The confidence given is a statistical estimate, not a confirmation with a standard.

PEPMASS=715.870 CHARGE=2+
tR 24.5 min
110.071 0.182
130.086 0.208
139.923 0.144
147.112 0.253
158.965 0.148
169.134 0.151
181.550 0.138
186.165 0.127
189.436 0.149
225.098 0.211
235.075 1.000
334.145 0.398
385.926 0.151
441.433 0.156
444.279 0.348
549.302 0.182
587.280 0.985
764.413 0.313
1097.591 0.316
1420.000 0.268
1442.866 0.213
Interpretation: M[+15.9949]SVPVHSSVSGTVK, 90%
Modifications: oxidation on M1; Formula: C60H103N17O21S; Monoisotopic mass: 1429.7235 Da; Backbone bonds with an ion: 4 of 13; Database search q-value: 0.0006; Source protein: Ion-translocating oxidoreductase complex subunit C (rnfC, A0A0B7GX01); Protein positions: 68-81; Stretches of unproven order: M1-S2, P4-H6, S7-V13
Fragment assignments:
- 147.112: y1
- 764.413: y8
- 1097.591: y11
- 549.302: y11++
- 235.075: b2
- 334.145: b3
- 130.086: y1-NH3
- 225.098: internal HS
- 110.071: imm(H)

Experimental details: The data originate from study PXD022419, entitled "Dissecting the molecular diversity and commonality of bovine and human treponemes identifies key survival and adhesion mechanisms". Experimental condition: material: cell pellet. The digestion used trypsin. Mass spectrometer: Q Exactive.